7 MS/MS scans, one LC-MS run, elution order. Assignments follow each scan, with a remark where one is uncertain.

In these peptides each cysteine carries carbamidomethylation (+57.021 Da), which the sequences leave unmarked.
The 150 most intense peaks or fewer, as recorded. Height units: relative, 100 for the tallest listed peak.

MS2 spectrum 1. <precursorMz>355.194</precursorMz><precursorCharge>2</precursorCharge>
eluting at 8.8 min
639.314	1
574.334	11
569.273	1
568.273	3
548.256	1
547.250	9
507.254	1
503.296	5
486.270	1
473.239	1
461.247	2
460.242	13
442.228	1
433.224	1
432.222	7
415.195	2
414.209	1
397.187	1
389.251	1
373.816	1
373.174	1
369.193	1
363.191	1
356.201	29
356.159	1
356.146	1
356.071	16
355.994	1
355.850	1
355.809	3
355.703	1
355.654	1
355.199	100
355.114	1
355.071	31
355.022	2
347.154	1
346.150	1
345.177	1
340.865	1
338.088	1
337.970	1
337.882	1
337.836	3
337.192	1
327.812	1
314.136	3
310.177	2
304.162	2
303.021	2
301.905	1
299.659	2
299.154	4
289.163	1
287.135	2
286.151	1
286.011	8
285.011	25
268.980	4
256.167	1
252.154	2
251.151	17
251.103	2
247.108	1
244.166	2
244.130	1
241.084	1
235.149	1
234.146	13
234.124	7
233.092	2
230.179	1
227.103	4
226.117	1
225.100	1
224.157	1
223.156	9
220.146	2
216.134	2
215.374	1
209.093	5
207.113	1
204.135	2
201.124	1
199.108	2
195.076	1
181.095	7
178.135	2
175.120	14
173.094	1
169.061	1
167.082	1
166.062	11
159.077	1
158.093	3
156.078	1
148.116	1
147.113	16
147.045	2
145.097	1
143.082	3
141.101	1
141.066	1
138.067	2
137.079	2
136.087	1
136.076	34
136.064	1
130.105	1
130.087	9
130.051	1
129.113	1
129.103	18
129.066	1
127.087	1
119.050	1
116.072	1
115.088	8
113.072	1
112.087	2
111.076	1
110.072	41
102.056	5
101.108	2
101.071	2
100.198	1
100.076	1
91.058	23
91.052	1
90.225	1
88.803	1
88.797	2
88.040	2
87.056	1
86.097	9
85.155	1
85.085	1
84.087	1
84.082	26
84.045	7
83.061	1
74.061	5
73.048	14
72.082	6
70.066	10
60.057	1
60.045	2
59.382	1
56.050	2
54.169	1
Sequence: no reliable match
Measured neutral mass: 708.373 Da

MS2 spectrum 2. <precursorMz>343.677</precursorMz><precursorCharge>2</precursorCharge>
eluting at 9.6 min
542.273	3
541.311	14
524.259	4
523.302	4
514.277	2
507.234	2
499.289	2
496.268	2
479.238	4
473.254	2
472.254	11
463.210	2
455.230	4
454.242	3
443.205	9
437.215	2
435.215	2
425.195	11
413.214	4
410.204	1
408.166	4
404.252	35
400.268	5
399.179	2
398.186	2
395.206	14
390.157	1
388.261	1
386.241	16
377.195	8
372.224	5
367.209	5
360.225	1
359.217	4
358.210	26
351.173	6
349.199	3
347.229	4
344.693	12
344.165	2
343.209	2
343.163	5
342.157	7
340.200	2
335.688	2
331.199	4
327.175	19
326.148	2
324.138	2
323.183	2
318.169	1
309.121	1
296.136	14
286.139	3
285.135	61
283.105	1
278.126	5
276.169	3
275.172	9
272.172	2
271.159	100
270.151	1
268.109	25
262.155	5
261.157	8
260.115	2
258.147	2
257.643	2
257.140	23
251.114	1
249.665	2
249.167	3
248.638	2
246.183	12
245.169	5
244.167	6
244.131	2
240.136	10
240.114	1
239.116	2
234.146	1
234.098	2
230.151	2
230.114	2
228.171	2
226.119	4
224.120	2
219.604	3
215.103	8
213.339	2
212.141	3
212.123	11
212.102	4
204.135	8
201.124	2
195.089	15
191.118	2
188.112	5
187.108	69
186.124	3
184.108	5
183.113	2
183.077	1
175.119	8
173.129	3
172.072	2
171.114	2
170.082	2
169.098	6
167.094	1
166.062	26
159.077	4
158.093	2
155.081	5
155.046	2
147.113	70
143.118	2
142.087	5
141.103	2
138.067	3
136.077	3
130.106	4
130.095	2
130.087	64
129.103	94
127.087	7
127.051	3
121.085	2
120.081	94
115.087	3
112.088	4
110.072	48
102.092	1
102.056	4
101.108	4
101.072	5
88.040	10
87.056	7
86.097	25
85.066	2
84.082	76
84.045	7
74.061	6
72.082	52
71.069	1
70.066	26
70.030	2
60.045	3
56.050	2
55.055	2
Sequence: DVNPGGK
Chance of being right: 75%
Measured neutral mass: 685.339 Da
Fragment ions: 70.07 -> imm(P), 71.07 -> imm(P) isotope, 72.08 -> imm(V), 84.08 -> imm(K-NH3), 87.06 -> imm(N), 88.04 -> a1, 101.11 -> imm(K), 129.10 -> y1-H2O, 130.09 -> y1-NH3, 130.11 -> y1-H2O isotope, 147.11 -> y1, 186.12 -> y2-H2O, 187.11 -> a2, 188.11 -> a2 isotope, 204.14 -> y2, 212.10 -> PGG internal, 215.10 -> b2, 244.13 -> y3-NH3, 261.16 -> y3, 326.15 -> NPGG internal, 340.20 -> y4-H2O, 358.21 -> y4, 359.22 -> y4 isotope, 455.23 -> y5-NH3, 472.25 -> y5, 473.25 -> y5 isotope

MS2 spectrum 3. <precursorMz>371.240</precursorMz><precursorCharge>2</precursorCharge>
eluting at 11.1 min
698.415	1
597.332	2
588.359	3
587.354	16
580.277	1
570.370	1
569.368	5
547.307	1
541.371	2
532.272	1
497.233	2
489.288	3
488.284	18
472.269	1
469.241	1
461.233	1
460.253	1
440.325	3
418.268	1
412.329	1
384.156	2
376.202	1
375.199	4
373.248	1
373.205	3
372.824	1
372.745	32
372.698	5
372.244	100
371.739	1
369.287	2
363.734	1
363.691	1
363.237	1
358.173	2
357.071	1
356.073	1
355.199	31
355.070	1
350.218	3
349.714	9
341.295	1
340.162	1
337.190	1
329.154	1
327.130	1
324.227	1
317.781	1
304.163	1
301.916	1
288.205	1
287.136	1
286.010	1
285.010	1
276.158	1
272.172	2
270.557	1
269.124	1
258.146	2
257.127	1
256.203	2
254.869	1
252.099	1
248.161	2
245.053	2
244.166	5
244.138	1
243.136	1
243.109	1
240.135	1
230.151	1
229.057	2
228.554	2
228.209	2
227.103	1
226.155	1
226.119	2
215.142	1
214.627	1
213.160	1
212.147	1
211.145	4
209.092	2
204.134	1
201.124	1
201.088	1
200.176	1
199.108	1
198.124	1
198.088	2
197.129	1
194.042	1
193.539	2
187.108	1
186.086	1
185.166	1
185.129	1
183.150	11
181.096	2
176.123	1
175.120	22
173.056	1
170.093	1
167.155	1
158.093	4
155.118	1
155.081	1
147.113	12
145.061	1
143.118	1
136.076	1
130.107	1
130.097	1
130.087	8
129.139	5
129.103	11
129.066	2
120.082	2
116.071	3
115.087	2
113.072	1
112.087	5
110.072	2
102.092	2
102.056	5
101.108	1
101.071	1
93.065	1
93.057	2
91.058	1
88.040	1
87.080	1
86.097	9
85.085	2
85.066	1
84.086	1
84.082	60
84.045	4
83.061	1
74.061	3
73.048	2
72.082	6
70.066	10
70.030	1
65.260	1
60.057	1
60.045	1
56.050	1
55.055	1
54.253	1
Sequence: unknown
Measured neutral mass: 740.465 Da

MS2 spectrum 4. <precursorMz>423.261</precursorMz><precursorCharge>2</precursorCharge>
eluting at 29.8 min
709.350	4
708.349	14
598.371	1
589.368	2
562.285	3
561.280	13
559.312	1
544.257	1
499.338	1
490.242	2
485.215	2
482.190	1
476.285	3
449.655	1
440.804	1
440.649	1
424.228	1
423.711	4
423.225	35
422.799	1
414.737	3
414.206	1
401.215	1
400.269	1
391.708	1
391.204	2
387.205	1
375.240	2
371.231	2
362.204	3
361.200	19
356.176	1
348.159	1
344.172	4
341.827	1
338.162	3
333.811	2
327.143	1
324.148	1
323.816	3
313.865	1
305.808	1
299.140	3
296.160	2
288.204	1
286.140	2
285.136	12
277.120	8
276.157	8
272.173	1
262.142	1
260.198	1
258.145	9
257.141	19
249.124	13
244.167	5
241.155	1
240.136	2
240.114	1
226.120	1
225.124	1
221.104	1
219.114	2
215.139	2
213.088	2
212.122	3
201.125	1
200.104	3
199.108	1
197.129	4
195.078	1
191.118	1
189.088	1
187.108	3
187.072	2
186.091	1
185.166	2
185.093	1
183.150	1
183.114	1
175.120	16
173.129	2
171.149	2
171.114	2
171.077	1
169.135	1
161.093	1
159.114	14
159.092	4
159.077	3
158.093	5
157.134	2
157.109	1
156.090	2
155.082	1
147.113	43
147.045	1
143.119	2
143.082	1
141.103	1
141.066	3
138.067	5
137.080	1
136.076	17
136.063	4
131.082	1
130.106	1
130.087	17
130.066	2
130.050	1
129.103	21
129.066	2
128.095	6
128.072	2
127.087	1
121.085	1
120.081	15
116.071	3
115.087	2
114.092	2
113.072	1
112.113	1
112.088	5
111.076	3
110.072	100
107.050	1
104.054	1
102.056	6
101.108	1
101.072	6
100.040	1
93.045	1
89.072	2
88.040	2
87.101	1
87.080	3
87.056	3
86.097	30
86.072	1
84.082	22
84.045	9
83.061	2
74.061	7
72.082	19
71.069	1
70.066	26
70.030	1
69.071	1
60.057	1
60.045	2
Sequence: unidentified
Measured neutral mass: 844.507 Da

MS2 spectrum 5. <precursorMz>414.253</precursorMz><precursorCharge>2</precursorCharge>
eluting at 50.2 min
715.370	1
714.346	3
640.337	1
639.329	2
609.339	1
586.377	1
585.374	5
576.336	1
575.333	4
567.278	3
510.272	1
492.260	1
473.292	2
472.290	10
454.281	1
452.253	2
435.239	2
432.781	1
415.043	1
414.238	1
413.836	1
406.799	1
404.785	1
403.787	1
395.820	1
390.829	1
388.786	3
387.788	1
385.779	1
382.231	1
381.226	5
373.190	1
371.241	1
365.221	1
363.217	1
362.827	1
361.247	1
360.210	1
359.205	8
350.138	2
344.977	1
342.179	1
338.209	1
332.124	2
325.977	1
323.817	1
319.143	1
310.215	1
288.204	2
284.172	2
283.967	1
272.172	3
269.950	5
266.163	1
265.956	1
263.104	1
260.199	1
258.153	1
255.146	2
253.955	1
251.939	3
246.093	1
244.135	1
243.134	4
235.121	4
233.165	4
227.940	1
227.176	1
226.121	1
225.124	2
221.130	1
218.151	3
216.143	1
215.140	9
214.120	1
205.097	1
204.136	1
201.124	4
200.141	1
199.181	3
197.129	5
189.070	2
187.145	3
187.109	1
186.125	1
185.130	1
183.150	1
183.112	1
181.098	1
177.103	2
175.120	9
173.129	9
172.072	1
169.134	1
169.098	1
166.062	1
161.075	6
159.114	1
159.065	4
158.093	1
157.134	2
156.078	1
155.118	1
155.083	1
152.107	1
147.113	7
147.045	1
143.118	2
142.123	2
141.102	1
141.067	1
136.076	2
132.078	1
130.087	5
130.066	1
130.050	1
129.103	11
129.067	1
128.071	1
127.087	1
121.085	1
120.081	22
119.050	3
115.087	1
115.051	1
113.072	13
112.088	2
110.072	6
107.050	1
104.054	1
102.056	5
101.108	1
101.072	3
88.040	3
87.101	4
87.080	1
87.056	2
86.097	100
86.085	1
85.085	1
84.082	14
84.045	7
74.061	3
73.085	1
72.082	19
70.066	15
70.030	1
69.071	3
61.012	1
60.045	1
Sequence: unassigned
Measured neutral mass: 826.491 Da

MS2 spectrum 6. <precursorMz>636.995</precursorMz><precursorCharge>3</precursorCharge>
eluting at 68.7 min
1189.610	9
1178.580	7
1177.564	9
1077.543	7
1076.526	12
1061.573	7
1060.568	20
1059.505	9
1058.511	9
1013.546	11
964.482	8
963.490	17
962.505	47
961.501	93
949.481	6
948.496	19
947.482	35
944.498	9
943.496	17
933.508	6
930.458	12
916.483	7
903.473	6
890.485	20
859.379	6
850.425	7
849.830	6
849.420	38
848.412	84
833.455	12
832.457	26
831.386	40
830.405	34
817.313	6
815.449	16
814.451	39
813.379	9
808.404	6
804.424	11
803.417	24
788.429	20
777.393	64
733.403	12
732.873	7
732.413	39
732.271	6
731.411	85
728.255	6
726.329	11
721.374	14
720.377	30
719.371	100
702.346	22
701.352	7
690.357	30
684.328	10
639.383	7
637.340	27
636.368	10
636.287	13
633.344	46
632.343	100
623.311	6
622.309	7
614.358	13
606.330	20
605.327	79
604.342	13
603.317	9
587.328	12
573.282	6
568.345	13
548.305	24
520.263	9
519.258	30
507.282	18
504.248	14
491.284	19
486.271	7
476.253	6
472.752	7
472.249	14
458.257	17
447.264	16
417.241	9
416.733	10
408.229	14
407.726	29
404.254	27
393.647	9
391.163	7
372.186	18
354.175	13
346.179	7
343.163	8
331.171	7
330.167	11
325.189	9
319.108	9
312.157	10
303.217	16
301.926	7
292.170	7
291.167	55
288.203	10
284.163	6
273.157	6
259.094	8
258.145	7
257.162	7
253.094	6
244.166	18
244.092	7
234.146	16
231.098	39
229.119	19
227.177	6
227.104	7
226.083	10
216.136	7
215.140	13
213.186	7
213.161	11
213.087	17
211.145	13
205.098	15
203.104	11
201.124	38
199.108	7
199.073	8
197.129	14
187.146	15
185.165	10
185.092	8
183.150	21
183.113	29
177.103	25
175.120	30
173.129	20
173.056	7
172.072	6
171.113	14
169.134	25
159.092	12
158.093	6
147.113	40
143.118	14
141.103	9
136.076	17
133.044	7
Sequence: no reliable match
Measured neutral mass: 1907.963 Da

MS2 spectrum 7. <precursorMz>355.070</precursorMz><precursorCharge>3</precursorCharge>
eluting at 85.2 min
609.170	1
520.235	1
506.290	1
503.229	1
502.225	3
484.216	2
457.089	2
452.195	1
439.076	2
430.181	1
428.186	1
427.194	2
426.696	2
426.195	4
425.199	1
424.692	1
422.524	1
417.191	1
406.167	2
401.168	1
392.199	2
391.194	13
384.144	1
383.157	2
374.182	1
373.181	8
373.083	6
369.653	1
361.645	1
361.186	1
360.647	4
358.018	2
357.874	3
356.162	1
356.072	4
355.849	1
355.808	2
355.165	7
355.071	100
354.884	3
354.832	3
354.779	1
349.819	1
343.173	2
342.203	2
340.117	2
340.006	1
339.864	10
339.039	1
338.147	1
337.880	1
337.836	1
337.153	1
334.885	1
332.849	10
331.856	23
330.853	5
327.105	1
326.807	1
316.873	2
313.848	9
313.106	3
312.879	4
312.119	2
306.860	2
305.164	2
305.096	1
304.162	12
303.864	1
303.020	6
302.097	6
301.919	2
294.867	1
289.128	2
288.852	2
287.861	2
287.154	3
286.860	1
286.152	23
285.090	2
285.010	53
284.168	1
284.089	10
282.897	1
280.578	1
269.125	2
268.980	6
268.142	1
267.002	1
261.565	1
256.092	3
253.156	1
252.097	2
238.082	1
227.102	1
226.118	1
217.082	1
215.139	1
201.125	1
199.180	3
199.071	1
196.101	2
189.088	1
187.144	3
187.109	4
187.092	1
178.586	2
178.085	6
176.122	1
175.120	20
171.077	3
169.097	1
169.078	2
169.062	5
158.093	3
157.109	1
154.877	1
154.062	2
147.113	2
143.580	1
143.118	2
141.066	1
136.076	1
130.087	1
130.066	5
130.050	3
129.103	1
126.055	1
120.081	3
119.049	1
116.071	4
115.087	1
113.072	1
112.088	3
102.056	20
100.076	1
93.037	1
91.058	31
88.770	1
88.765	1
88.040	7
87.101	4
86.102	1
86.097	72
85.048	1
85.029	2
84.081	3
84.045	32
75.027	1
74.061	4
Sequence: unknown
Measured neutral mass: 1062.188 Da

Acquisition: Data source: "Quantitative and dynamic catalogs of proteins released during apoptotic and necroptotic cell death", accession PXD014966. This sample is of Homo sapiens origin. The study maps proteins released by human myeloid cells undergoing TNF-induced apoptosis or necroptosis using label-free proteomics in time-course experiments. These runs are total proteomes of cells treated with vehicle, a caspase inhibitor, or TNF plus a SMAC mimetic for 1 to 7 hours. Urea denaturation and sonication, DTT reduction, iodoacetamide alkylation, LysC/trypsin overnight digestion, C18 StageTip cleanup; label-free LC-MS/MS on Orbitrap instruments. Sample conditions: time: 7 h; method: label-free. The enzyme used for digestion was trypsin. MS2 fragmentation method: HCD.